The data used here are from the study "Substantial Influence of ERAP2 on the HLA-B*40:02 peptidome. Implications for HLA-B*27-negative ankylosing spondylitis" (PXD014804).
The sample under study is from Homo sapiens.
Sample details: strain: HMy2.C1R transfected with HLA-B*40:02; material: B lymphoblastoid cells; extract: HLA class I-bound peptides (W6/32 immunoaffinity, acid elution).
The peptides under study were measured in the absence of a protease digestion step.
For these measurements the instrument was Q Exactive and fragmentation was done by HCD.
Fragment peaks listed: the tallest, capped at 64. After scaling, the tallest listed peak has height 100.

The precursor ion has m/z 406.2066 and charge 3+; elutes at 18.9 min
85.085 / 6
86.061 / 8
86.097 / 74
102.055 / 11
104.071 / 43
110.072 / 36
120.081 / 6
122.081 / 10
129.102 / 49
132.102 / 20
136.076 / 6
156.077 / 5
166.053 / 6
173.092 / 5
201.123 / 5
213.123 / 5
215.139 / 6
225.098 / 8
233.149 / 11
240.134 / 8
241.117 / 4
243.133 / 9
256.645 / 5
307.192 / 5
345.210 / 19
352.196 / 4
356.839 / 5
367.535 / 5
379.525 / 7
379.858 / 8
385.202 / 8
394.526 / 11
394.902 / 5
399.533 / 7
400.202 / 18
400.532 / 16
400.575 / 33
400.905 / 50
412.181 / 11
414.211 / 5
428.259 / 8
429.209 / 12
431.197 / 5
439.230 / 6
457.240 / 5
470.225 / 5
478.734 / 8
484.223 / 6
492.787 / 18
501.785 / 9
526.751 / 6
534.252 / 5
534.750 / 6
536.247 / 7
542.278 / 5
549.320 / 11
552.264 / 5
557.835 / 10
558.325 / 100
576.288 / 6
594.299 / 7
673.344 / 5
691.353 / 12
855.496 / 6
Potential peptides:
  KENGPPHSHTL 0.99
PTMs: none; Calculated monoisotopic mass: 1215.5996 Da; Error: -1.4 ppm; Share of listed intensity explained: 36%; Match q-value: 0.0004; Protein: Cell division control protein 6 homolog (CDC6, Q99741); Position in protein: 81-91; Taxon: Homo sapiens; Precursor neutral mass: 1215.598 Da; Residues the ladder does not order: K1-G4, S8-H9
Peak annotations:
imm L/I 86.10
imm E 102.06
imm H 110.07
y1 132.10
y2-H2O 215.14
y2 233.15
b2-H2O 240.13
b2-NH3 241.12
y3-H2O 352.20
prec-H2O^3+ 400.20
prec-NH3^3+ 400.53
b4-NH3 412.18
y8-H2O^2+ 414.21
b4 429.21
y4-H2O 439.23
y4 457.24
b9-NH3^2+ 484.22
b10-H2O^2+ 534.25
b10-NH3^2+ 534.75
y10-NH3^2+ 536.25
y5-H2O 576.29
y5 594.30
y6-H2O 673.34
y6 691.35